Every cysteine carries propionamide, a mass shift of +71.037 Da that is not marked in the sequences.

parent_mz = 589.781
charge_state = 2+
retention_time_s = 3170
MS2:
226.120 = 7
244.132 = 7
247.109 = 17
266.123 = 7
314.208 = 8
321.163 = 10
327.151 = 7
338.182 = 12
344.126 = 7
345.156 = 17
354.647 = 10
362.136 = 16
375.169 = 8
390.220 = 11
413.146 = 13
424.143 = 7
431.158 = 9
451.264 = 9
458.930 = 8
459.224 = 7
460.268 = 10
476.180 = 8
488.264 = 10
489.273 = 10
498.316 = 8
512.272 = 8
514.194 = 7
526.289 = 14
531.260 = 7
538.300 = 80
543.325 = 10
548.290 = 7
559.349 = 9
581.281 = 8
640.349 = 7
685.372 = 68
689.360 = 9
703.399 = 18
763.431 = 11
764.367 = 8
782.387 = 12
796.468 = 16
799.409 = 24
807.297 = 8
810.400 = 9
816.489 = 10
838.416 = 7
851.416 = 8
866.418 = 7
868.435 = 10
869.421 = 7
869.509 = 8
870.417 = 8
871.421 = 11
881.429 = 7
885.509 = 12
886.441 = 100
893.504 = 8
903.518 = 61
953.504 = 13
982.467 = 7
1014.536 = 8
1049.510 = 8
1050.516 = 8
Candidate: EYSNFSIRY
Probability correct: 99%
Alternatives: none in contention
Modifications: none
Monoisotopic mass: 1177.5404 Da
Intensity explained: 41%
Protein: Acylphosphatase-2 (ACYP2, P14621)
Organism: Homo sapiens
Precursor neutral mass: 1177.547 Da
Order taken from the database: R8-Y9
Fragment matches: y2+ 338.182 | b3-H2O+ 362.136 | y3+ 451.264 | b4-H2O+ 476.180 | y4+ 538.300 | y5+ 685.372 | y6-NH3+ 782.387 | y6+ 799.409 | y7-H2O+ 868.435 | y7-NH3+ 869.421 | y7+ 886.441 | y8+ 1049.510 | y8+ isotope 1050.516

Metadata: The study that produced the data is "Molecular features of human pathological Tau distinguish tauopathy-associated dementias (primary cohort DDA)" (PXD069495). Organism(s): Homo sapiens. Sample details: material: cerebral cortex; clinical group: Alzheimer disease; extract: sarkosyl-insoluble fraction. Digested with trypsin. The mass spectrometer used for acquisition was timsTOF Pro.